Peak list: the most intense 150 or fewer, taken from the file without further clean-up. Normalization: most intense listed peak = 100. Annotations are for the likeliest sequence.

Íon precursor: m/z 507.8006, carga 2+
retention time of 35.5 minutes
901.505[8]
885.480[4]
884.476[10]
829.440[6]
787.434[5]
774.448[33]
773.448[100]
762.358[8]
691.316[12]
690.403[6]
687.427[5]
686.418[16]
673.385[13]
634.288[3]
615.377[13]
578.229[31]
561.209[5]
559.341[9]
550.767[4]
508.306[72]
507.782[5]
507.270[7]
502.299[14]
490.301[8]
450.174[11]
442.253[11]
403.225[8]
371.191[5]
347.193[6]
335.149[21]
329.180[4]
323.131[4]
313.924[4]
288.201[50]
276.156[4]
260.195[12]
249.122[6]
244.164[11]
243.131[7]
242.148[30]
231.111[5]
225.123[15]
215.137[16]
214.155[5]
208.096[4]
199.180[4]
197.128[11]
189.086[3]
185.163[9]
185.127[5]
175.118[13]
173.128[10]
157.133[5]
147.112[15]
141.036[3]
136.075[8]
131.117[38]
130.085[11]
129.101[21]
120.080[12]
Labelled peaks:
175.118 y1
288.201 y2
403.225 y3
502.299 y4
615.377 y5
686.418 y6
773.448 y7
901.505 y8
242.148 b2
329.180 b3
884.476 y8-NH3
442.253 y8-H2O(2+)
225.123 b2-NH3
214.155 a2
157.133 int(AI-CO)
185.127 int(AI)
687.427 y6 M+1
774.448 y7 M+1
885.480 y8-NH3 M+1
Peptide: LQSAIVDLR
Match confidence: 99%
Mods: none; Precursor error: -0.3 ppm; Cleavages seen: 8 of 8; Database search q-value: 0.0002; Protein match: Diacylglycerol kinase (dgk-4, H2KZC9); Species: Caenorhabditis elegans; Precursor neutral mass: 1013.587 Da

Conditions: Origin (species): Caenorhabditis elegans. Experimental condition: material: embryos; treatment: heat stress (26 °C); extract: GFP-Trap immunoprecipitation. Cleaved with trypsin. The mass spectrometer used was Orbitrap Exploris 480, with HCD as the fragmentation method.